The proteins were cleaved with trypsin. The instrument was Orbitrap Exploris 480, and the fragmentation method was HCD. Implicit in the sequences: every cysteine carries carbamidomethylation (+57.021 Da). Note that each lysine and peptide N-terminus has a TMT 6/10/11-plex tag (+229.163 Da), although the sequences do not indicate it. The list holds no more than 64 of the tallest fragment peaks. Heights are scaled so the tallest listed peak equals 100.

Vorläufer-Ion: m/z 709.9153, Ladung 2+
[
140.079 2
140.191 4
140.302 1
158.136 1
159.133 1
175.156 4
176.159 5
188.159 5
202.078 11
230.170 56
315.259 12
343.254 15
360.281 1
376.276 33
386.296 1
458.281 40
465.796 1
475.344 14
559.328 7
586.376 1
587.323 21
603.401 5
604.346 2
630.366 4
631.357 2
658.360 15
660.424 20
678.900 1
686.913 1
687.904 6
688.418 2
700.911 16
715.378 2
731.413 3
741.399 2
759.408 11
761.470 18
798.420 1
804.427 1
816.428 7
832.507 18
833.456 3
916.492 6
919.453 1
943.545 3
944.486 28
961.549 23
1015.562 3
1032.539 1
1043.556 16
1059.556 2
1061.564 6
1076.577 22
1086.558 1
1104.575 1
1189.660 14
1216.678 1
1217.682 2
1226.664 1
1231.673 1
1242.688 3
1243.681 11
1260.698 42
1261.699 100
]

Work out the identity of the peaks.
whole tag 230.17; b2 458.28; y1 376.28; b7 944.49; y7 961.55; y8 1076.58; b3 587.32; y4 660.42; y6 832.51; y5 761.47; b8 1043.56; p-H2O^2 700.91; b4 658.36; b1 343.25; y2 475.34; a1 315.26; b5 759.41; b6 816.43; a3 559.33; a7 916.49; y3 603.40; a4 630.37; a8 1015.56; y7-H2O 943.55; a5 731.41; y8-NH3 1059.56; b5-H2O 741.40; b6-H2O 798.42; y3-NH3 586.38

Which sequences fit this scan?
{"LDEATGQVK": "confident, 99%"}

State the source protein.
Efflux RND transporter permease subunit (EG352_15450, A0A4U8VSE3, Chryseobacterium indologenes), residues 331 to 339; number of other genes with the same peptide: 1.

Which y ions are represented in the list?
y1, y2, y3, y4, y5, y6, y7 and y8.

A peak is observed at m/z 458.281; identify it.
It is b2 at m/z 458.281: the first 2 residues (LD), charge 1+.